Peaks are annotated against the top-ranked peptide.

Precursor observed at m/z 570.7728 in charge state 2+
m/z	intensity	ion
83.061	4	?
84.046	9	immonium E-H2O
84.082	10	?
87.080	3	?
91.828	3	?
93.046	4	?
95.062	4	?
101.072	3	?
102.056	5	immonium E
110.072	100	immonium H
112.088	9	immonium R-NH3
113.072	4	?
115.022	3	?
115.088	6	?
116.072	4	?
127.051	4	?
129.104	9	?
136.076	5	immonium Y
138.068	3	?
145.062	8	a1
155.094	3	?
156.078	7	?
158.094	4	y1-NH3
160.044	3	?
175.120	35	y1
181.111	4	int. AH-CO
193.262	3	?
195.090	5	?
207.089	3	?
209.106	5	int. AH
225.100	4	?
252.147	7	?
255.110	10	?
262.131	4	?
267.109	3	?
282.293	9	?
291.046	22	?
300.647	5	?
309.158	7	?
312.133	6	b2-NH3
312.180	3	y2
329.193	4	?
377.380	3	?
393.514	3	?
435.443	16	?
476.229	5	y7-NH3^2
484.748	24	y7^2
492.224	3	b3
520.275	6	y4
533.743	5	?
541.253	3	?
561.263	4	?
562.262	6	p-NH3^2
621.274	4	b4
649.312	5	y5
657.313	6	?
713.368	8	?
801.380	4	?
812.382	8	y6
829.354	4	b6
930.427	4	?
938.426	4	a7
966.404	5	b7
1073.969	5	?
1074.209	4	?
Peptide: (cam)-DRYEAHHR [80%]; or D(cam)RYEAHHR [5%]
Same sequence; the site is what is uncertain.
Protein match: ATP-dependent Clp protease ATP-binding subunit ClpC1 (clpC1, A0R574) | Location: 364-371 | Taxon: Mycolicibacterium smegmatis | Measured neutral mass: 1139.531 Da

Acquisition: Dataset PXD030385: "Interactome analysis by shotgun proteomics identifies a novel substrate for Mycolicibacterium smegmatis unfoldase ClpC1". Species of origin: Mycolicibacterium smegmatis MC2 155. The sample: strain: MC2155; treatment: anti-FLAG co-immunoprecipitation. For digestion, trypsin was used. Analysis was carried out on Q Exactive.